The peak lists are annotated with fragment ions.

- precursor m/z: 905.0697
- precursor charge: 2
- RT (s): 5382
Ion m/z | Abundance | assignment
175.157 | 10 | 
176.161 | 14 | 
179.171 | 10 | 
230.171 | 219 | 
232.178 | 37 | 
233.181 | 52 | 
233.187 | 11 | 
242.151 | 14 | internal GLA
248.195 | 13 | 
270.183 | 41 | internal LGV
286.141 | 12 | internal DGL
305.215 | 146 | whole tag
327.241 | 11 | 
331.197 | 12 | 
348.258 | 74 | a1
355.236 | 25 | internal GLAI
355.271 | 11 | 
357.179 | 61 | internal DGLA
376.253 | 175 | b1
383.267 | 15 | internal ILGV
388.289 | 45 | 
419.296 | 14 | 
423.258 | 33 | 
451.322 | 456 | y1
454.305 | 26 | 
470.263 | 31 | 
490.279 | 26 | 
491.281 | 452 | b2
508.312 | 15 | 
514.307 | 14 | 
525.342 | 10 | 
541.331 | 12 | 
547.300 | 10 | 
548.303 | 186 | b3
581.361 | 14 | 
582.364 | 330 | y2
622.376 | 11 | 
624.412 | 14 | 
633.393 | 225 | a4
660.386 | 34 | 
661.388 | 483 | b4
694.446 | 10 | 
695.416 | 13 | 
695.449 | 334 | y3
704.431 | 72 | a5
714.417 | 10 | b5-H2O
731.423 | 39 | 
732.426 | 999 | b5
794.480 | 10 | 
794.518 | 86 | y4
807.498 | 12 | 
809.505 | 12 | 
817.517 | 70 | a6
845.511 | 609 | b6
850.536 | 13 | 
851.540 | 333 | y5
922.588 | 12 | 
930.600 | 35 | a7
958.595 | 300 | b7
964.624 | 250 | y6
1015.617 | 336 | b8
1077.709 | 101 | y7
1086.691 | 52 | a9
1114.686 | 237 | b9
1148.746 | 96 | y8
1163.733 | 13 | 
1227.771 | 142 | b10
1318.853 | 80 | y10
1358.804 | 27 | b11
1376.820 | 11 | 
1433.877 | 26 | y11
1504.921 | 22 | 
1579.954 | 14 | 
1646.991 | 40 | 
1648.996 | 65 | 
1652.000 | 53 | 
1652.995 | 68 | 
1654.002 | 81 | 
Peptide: [TMTpro]-ADGLAILGVLMK[TMTpro], 0.99
PTMs: a TMTpro tag on the N-terminus and a TMTpro tag on K12
Formula: C70[13C]14H147N15[15N]4O21S
Theoretical neutral mass: 1808.1091 Da
Cleavages seen: 11 of 11
Measured neutral mass: 1808.125 Da

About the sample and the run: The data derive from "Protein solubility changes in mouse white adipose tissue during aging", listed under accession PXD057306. Species: Mus musculus. Sample conditions: run type: fraction series; material: white adipose tissue; fraction: basic pH reverse phase fraction 19. The digest was prepared with trypsin. Note that the data were acquired on Q Exactive HF with HCD fragmentation.